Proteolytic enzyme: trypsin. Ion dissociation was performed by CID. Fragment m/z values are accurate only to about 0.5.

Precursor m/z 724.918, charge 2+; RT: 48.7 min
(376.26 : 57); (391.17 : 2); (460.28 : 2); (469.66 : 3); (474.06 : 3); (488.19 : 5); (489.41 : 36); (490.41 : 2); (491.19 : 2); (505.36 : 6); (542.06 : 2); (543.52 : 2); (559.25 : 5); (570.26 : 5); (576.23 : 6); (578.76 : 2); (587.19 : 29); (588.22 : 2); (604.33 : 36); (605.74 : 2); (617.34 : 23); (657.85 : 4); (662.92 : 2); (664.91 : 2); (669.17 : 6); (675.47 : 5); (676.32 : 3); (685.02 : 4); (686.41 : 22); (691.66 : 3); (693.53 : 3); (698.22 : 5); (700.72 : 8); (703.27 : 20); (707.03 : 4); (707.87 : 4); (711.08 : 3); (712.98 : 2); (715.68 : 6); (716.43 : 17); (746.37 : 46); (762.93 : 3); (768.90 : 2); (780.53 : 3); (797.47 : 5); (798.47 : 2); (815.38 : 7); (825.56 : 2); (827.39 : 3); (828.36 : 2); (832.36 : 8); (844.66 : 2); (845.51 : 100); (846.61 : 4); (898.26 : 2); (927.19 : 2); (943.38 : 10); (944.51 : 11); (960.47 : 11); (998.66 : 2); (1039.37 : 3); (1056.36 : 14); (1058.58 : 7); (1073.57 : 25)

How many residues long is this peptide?
10 residues.

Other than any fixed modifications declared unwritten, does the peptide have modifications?
The answer is yes: a TMT 6/10/11-plex tag on K10.

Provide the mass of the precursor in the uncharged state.
In daltons, 1447.821, from (m/z − 1.00728) × 2.

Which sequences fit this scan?
1. YLNNVVEQLK(tmt) (firm)

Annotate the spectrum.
{"376.26": "y1", "489.41": "y2", "617.34": "y3", "746.37": "y4", "845.51": "y5", "944.51": "y6", "1058.58": "y7", "391.17": "b3", "505.36": "b4", "604.33": "b5", "703.27": "b6", "832.36": "b7", "960.47": "b8", "1073.57": "b9", "488.19": "b4-17", "686.41": "b6-17", "815.38": "b7-17", "943.38": "b8-17", "587.19": "b5-17 or y8^2+", "490.41": "y2 iso1", "846.61": "y5 iso1"}

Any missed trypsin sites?
It has none.

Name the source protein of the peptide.
Mitotic spindle assembly checkpoint protein MAD2A (MAD2L1, Q13257, Homo sapiens), residues 64 to 73 (shared; other genes: 1).

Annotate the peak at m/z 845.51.
m/z 845.51: y5, the last 5 residues (VEQLK), charge 1+.